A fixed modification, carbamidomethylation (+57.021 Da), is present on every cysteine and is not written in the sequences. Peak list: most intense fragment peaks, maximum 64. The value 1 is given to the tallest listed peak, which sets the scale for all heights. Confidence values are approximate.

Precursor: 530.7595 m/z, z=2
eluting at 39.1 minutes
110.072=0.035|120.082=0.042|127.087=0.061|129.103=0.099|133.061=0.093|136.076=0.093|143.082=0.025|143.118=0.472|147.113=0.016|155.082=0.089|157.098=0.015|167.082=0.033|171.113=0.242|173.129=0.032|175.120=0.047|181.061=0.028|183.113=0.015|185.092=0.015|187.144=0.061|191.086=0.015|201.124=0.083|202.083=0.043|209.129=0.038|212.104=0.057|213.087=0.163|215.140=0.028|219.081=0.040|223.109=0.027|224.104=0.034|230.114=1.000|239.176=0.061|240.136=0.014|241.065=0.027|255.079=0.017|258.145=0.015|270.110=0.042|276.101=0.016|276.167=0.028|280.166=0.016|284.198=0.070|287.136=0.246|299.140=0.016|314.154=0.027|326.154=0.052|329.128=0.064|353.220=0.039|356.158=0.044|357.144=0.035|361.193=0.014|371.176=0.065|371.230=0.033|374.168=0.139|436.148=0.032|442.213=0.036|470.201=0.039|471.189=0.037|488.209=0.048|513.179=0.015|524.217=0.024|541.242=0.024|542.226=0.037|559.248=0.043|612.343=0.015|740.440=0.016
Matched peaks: 133.061 (y1+ +N), 230.114 (y2+ +P), 287.136 (y3+ +G), 374.168 (y4+ +S), 488.209 (y5+ +N), 559.248 (y6+ +A), 171.113 (b2+ +GI), 284.198 (b3+ +L), 371.230 (b4+ +S), 212.104 (y2-H2O+), 213.087 (y2-NH3+), 270.110 (y3-NH3+), 356.158 (y4-H2O+), 357.144 (y4-NH3+), 470.201 (y5-H2O+), 471.189 (y5-NH3+), 541.242 (y6-H2O+), 542.226 (y6-NH3+), 353.220 (b4-H2O+), 143.118 (a2+), 127.087 (internal GP-CO), 155.082 (internal GP), 173.129 (internal LS-CO), 183.113 (internal LS-H2O), 191.086 (internal SM-CO), 201.124 (internal LS), 202.083 (internal NS), 219.081 (internal SM)
First choice: GILSMANSGPN, probability 80% / GLLSMANSGPN, probability 15%
These differ only by I and L, which have the same mass.

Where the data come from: The material is from Homo sapiens. Peptides were fragmented with HCD.